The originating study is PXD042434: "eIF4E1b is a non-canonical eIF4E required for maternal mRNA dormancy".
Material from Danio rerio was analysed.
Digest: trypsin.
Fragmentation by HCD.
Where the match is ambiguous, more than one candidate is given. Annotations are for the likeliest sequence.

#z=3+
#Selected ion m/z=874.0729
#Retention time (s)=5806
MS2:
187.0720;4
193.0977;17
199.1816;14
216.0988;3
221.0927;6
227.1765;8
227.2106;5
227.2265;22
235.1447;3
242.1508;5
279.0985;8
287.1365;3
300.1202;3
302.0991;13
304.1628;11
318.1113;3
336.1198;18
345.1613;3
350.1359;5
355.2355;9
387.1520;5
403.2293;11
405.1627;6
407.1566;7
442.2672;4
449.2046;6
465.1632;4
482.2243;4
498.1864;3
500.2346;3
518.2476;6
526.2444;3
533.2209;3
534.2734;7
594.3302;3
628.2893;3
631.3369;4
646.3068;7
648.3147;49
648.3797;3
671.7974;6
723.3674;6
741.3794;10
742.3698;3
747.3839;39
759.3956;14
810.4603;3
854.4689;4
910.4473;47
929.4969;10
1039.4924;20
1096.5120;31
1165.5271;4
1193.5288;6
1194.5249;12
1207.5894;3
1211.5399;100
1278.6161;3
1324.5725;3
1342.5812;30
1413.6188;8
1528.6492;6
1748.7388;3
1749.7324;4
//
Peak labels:
- y2 +ER, 304.1628
- y3 +V, 403.2293
- y4 +M, 534.2734
- y5 +N, 648.3147
- y6 +V, 747.3839
- y7 +Y, 910.4473
- y8 +E, 1039.4924
- y9 +G, 1096.5120
- y10 +N[Deamidated], 1211.5399
- y11 +M, 1342.5812
- y11^2, 671.7974
- y12 +A, 1413.6188
- y13 +D, 1528.6492
- y15 +GY, 1748.7388
- b2 +IL, 227.1765
- b3 +Q, 355.2355
- b4 +S, 442.2672
- b7 +STE, 759.3956
- b9 +IG, 929.4969
- b11 +YD, 1207.5894
- b12 +A, 1278.6161
- y2-NH3, 287.1365
- y10-H2O, 1193.5288
- y11-H2O, 1324.5725
- b7-H2O, 741.3794
- b7-NH3, 742.3698
- b8-H2O, 854.4689
- a2, 199.1816
- int DA, 187.0720
- int GY-CO, 193.0977
- int QS, 216.0988
- int GY, 221.0927
- int LQ, 242.1508
- int YD, 279.0985
- int N[Deamidated]GE, 302.0991
- int DAM, 318.1113
- int GYD, 336.1198
- int VNM, 345.1613
- int YDA, 350.1359
- int SSTE, 405.1627
- int GYDA, 407.1566
- int IGYD, 449.2046
- int N[Deamidated]GEY, 465.1632
- y15+i, 1749.7324
Top candidate: ILQSSTEIGYDAMN[Deamidated]GEYVNMVER
Posterior probability: 0.99
Chemical formula: C111H174N28O41S2 | Precursor error: +5.2 ppm | Intensity explained: 85% | Cleavages seen: 18 of 22 | Observed mass: 2619.197 Da | Order not shown by the fragments: S5-E7, E22-R23